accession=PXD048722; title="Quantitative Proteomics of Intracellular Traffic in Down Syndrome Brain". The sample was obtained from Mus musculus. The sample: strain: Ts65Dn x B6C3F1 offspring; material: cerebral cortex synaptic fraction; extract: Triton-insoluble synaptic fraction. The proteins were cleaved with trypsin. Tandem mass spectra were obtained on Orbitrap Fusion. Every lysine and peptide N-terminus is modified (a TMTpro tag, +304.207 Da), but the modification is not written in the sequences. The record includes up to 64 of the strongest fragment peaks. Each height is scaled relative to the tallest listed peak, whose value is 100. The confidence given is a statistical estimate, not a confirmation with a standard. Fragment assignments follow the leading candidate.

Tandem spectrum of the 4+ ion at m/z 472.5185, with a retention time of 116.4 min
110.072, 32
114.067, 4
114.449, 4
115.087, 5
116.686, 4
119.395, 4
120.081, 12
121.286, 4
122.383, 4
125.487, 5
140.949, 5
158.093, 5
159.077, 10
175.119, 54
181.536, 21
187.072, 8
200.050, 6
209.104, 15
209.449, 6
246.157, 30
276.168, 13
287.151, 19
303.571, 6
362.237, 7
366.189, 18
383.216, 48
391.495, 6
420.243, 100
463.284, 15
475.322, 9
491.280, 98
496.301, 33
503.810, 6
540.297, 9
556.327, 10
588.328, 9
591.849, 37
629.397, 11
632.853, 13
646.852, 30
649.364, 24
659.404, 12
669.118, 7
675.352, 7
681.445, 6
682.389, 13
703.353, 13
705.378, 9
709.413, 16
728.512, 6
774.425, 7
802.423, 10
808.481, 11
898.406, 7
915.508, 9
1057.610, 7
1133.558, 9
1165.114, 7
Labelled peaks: 175.119 [y1], 246.157 [y2], 383.216 [y3], 496.301 [y4], 709.413 [y6], 808.481 [y7], 556.327 [y9²⁺], 591.849 [y10²⁺], 649.364 [y11²⁺], 420.243 [b1], 491.280 [b2], 705.378 [b4], 540.297 [b7²⁺], 646.852 [b9²⁺], 158.093 [y1-NH3], 366.189 [y3-NH3], 463.284 [a2], 159.077 [internal DA-CO], 187.072 [internal DA], 209.104 [internal HA], 110.072 [imm. H], 120.081 [imm. F]
Best match: N(deam)AVDAFRVNVIHAR - 0.99
Theoretical neutral mass: 1886.0447 Da; Precursor mass error: +0.1 ppm; Explained intensity: 68%; Cleavages seen: 12 of 13; Source protein: AP-2 complex subunit mu (Ap2m1, P84091); Protein positions: 27-40; Protein's organism: Mus musculus; Order not fixed by the main ion series: F6-R7